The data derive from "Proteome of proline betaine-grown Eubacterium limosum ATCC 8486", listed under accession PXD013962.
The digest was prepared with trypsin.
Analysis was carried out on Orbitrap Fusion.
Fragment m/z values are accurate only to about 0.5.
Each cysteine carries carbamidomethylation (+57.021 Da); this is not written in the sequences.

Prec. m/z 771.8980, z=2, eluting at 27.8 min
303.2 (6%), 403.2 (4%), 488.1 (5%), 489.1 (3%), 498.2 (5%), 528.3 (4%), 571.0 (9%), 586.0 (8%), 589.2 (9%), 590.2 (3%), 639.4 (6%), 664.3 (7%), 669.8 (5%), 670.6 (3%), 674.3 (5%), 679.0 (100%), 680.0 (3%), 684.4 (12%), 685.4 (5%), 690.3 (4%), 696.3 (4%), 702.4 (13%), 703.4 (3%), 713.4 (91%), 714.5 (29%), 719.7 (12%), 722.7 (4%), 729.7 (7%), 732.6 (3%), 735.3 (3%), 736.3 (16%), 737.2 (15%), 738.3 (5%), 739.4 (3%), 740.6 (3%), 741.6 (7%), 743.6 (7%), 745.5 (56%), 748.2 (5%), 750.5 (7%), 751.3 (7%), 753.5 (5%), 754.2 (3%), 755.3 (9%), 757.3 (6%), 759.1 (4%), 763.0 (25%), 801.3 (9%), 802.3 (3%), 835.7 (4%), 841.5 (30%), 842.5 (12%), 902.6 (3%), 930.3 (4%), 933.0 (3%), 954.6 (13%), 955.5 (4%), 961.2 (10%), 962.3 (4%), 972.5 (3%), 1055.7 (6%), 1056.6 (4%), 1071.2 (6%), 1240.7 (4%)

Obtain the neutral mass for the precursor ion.
That works out to 1541.781 Da: (m/z − 1.00728) × 2.

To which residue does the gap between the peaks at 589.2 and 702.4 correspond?
Measured gap 113.2 versus residue mass 113.1: a match to leucine or isoleucine (L/I).

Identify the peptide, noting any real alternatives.
ADWDTLKPALEAGR
Confidence in the match: almost certain, 99%

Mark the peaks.
y3 at 303.2 | y7 at 713.4 | y8 at 841.5 | y9 at 954.6 | y10 at 1055.7 | y11²⁺ at 586.0 | y12²⁺ at 679.0 | y13²⁺ at 736.3 | b4 at 488.1 | b5 at 589.2 | b6 at 702.4 | b11 at 1240.7 | y7-NH3 at 696.3 | b6-H2O at 684.4 | a6 at 674.3 | precursor-H2O²⁺ at 763.0 | b5+i at 590.2 | b6-H2O+i at 685.4 | b6+i at 703.4 | y7+i at 714.5 | y8+i at 842.5 | y9+i at 955.5 | y10+i at 1056.6

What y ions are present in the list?
y3, y7, y8, y9, y10, y11, y12 and y13.

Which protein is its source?
5-hydroxy-benzimidazole O-methyltransferase BzaC (bzaC, A0ABT5UUN2), residues 112 to 125; number of other genes with the same peptide: 1.

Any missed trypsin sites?
The peptide contains none.